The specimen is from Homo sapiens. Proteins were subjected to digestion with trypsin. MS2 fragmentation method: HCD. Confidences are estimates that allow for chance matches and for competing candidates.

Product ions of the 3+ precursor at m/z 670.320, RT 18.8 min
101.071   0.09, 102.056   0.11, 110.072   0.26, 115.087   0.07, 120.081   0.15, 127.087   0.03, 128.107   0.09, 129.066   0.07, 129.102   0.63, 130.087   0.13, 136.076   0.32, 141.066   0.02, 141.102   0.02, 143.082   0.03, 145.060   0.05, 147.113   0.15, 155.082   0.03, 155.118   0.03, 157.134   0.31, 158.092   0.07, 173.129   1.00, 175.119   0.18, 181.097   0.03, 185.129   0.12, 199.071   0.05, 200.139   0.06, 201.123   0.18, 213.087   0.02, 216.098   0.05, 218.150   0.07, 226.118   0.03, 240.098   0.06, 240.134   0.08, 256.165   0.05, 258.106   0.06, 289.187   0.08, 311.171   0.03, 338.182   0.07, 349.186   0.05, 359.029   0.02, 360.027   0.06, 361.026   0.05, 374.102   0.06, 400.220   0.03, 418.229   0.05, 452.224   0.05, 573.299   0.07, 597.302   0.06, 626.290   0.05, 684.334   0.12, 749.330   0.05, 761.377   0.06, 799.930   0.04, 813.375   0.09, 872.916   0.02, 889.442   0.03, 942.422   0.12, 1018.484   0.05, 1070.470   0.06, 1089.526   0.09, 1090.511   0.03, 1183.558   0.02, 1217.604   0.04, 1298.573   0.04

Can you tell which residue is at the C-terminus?
Lysine (K).

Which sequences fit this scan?
SIEDM[Oxidation]TVKAEQSQQEAAK
ID confidence: firm
Other candidates: nothing close

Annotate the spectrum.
{"y(1)": 147.113, "y(2)": 218.150, "y(3)": 289.187, "y(4)": 418.229, "y(7)": 761.377, "y(8)": 889.442, "y(9)": 1018.484, "y(10)": 1089.526, "y(11)": 1217.604, "b(2)": 201.123, "y(1)-H2O": 129.102, "y(1)-NH3": 130.087, "y(2)-H2O": 200.139, "y(4)-H2O": 400.220, "a(2)": 173.129, "imm Q": 101.071, "imm E": 102.056}

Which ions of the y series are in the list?
y1, y2, y3, y4, y7, y8, y9, y10 and y11.